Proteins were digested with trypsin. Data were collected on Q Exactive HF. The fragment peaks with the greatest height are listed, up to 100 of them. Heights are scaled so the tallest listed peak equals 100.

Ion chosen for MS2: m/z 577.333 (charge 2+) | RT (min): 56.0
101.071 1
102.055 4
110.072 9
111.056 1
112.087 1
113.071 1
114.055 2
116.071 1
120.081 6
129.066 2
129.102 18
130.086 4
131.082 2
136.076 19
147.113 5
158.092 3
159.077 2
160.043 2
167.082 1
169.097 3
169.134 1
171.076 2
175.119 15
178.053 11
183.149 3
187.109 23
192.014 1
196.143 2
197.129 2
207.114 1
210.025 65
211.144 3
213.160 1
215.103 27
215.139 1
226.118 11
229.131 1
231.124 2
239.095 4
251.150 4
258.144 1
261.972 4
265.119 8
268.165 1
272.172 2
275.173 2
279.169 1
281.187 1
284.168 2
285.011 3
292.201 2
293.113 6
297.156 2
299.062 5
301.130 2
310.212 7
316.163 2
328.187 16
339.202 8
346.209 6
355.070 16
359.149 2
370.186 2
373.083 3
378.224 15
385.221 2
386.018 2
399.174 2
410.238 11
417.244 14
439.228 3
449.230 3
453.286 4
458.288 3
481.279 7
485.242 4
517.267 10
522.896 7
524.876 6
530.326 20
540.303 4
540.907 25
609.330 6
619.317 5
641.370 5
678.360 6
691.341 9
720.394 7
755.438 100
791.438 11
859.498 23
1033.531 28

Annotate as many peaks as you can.
101.071 → imm. Q
129.102 → y1-18
130.086 → y1-17
147.113 → y1
187.109 → a2
215.103 → b2
258.144 → y2-17
275.173 → y2
297.156 → internal-APQ
328.187 → b3
339.202 → internal-PQL
346.209 → y3
378.224 → y7^2
410.238 → internal-LAPQ
417.244 → y4
481.279 → internal-PQLAA
530.326 → y5
720.394 → b7-17
755.438 → y7

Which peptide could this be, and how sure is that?
DVLAPQLAAQK
Posterior probability: 0.99

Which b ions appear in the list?
b2 and b3.

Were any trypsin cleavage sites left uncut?
There are none.

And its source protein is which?
Uncharacterized protein (CHLRE_13g584950v5, A0A2K3D0M5), residues 220 to 230.

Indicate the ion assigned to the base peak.
At m/z 755.438: y7, corresponding to the last 7 residues (PQLAAQK), charge 1+.